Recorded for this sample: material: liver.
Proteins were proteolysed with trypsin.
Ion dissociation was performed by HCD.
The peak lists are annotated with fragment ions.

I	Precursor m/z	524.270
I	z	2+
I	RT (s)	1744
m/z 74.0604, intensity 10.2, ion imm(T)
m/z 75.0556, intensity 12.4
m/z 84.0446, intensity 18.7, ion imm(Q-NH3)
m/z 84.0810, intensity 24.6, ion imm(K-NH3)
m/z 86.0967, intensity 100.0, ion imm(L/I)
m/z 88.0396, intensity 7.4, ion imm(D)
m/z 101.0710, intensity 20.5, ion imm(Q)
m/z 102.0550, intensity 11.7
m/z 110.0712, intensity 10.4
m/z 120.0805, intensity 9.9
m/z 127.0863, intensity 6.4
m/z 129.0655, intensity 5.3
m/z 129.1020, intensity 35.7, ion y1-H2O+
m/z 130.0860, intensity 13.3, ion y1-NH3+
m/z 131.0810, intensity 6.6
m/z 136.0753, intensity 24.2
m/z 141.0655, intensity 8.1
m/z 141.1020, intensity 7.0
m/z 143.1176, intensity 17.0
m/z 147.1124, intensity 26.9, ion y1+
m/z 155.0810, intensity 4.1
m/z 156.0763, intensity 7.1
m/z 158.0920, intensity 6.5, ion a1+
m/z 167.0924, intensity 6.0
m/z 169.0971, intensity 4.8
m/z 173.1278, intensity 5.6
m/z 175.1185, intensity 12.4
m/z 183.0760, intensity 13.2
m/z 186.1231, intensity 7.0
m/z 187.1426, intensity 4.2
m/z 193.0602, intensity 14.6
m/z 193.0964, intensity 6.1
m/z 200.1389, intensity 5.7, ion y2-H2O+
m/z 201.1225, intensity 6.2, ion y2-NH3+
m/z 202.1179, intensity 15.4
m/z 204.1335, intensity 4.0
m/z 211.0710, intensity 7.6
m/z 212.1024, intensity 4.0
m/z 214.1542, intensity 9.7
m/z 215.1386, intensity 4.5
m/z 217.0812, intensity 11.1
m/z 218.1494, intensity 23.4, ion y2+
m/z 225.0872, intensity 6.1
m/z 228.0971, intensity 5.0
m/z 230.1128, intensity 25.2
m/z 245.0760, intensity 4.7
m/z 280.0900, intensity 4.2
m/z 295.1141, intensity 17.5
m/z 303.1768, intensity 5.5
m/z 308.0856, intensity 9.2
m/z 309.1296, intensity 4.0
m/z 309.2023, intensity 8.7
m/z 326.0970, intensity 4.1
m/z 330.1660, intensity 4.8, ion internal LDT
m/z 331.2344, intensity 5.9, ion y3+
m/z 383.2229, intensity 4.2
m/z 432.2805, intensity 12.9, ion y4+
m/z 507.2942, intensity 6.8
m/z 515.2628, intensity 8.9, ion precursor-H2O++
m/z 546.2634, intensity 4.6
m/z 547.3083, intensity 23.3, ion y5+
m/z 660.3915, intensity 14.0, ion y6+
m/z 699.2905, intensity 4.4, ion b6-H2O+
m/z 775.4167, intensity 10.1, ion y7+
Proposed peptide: [+57.0215]-QSDLDTLAK
Match probability: 0.70